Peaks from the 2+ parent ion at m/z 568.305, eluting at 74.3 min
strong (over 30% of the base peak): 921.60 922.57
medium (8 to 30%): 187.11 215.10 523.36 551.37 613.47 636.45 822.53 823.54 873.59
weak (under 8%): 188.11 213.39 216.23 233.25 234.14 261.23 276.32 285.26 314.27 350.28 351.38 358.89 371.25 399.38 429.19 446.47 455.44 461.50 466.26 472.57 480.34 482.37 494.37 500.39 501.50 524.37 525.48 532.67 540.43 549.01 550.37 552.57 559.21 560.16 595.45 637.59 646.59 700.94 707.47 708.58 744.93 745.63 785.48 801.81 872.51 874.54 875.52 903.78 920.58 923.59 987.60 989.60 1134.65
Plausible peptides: {"TIVDAIGDGFK": "99%"}
PTMs: none; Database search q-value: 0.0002; Species: Myxococcus xanthus; Precursor neutral mass: 1134.595 Da
Marked peaks: 921.60 is y9 | 922.57 is y9 isotope | 822.53 is y8 | 187.11 is a2 | 523.36 is y5 | 215.10 is b2 | 636.45 is y6 | 613.47 is b6 | 823.54 is y8 isotope | 707.47 is y7 | 500.39 is b5 | 524.37 is y5 isotope | 461.50 is y9 2+ | 482.37 is b5-H2O | 351.38 is y3 | 314.27 is b3 | 466.26 is y4 | 429.19 is b4 | 708.58 is y7 isotope | 595.45 is b6-H2O | 276.32 is y2-H2O | 637.59 is y6 isotope | 989.60 is b10 | 501.50 is b5 isotope | 785.48 is b8

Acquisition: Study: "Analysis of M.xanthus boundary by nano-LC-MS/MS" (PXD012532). The sample was taken from Myxococcus xanthus DK 1622. The peptides come from proteins digested with trypsin. How were the spectra acquired? On LTQ Orbitrap Velos, using CID. Fragment tolerance: 0.5 m/z.